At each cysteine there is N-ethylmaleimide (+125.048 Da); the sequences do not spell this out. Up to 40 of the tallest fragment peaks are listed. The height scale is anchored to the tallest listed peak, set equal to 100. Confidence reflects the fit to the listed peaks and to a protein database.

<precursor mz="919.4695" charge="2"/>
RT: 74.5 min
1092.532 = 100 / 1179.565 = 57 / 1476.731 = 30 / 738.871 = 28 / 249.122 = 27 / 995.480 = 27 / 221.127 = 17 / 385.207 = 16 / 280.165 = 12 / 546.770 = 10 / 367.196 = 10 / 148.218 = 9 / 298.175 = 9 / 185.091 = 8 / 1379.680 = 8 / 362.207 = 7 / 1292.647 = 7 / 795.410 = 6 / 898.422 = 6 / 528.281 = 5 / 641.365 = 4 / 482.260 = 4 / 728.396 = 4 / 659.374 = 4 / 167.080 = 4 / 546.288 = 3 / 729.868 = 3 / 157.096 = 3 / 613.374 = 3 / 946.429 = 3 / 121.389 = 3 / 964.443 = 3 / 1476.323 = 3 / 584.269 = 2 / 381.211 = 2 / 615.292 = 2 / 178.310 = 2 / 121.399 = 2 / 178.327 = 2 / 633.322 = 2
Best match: TFLPSISPPPYEQYAK [high]
Modified residues: none
Chemical formula: C88H128N18O25
Theoretical neutral mass: 1836.9298 Da
Precursor error: -2.9 ppm
Intensity explained: 90%
Bond coverage: 9 of 15
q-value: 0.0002
Precursor neutral mass: 1836.924 Da
Specificity: one end was not made by the enzyme
Assigned peaks:
1092.532 = 100 "y9" / 1179.565 = 57 "y10" / 1476.731 = 30 "y13" / 738.871 = 28 "y13++" / 249.122 = 27 "b2" / 995.480 = 27 "y8" / 221.127 = 17 "a2" / 385.207 = 16 "internal PSIS" / 280.165 = 12 "internal LPS-H2O" / 546.770 = 10 "y9++" / 367.196 = 10 "n/a" / 148.218 = 9 "n/a" / 298.175 = 9 "internal LPS" / 185.091 = 8 "internal PS" / 1379.680 = 8 "y12" / 362.207 = 7 "b3" / 1292.647 = 7 "y11" / 795.410 = 6 "y14++" / 898.422 = 6 "y7" / 528.281 = 5 "b5-H2O" / 641.365 = 4 "b6-H2O" / 482.260 = 4 "internal PSISP" / 728.396 = 4 "b7-H2O" / 659.374 = 4 "b6" / 167.080 = 4 "internal PS-H2O" / 546.288 = 3 "b5" / 729.868 = 3 "y13-H2O++" / 157.096 = 3 "internal PS-CO" / 613.374 = 3 "n/a" / 946.429 = 3 "n/a" / 121.389 = 3 "n/a" / 964.443 = 3 "n/a" / 1476.323 = 3 "n/a" / 584.269 = 2 "internal PPPYE" / 381.211 = 2 "y3" / 615.292 = 2 "n/a" / 178.310 = 2 "n/a" / 121.399 = 2 "n/a" / 178.327 = 2 "n/a" / 633.322 = 2 "n/a"

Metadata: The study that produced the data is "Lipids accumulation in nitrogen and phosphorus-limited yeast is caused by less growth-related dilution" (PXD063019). Species in the dataset: Yarrowia lipolytica and Rhodotorula toruloides. Conditions of this sample: strain: IFO0880; material: cells; method: label-free data-dependent acquisition, Orbitrap Fusion Lumos. The proteins underwent trypsin digestion. How were the ions fragmented? By HCD.